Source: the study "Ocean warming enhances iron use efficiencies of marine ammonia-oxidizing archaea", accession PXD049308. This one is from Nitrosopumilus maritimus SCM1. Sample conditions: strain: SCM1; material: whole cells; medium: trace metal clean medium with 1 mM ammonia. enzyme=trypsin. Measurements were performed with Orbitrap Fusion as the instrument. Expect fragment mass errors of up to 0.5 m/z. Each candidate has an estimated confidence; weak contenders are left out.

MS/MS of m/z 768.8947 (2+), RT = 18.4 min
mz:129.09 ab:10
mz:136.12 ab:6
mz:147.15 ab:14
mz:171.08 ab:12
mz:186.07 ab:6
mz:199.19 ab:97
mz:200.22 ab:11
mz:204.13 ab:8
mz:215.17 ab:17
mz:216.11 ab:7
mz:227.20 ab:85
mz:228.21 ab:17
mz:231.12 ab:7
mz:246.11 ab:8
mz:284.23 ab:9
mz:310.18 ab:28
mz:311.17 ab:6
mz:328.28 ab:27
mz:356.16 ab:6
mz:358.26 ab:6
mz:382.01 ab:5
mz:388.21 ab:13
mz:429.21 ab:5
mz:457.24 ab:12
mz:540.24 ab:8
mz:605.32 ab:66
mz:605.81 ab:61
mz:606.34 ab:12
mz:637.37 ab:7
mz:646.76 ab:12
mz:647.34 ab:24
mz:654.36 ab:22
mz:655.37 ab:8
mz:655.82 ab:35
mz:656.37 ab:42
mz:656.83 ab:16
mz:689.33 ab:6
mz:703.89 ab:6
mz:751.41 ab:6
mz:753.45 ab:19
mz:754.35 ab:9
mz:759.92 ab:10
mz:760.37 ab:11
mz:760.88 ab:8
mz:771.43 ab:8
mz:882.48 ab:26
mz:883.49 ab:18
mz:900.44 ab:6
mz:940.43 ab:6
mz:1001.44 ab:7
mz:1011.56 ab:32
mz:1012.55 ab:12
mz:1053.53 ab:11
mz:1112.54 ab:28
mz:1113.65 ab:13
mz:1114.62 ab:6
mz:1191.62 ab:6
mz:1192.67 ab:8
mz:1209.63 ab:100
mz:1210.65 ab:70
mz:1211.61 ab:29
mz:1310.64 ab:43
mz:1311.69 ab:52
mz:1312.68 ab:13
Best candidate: IITPTEEVNTEYK (prob. 99%)
Modified residues: none | Elemental formula: C68H109N15O25 | Monoisotopic mass: 1535.7719 Da | Matched intensity: 60% | Bonds covered: 10 of 12 | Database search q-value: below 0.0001 | Protein match: CARDB domain-containing protein (Nmar_0019, A9A510) | Location: 217-229 | Protein's organism: Nitrosopumilus maritimus | Observed mass: 1535.775 Da
Ions assigned: 1209.63 [y10], 199.19 [a2], 227.20 [b2], 1210.65 [y10 M+1], 605.32 [y10²⁺], 1310.64 [y11], 655.82 [y11²⁺], 1011.56 [y8], 310.18 [y2], 1112.54 [y9], 328.28 [b3], 882.48 [y7], 654.36 [y5], 753.45 [y6], 147.15 [y1], 1113.65 [y9 M+1], 1012.55 [y8 M+1], 129.09 [y1-H2O], 759.92 [prec-H2O²⁺], 754.35 [y6 M+1], 540.24 [y4], 1192.67 [y10-NH3], 655.37 [b6], 1191.62 [y10-H2O], 136.12 [immonium Y]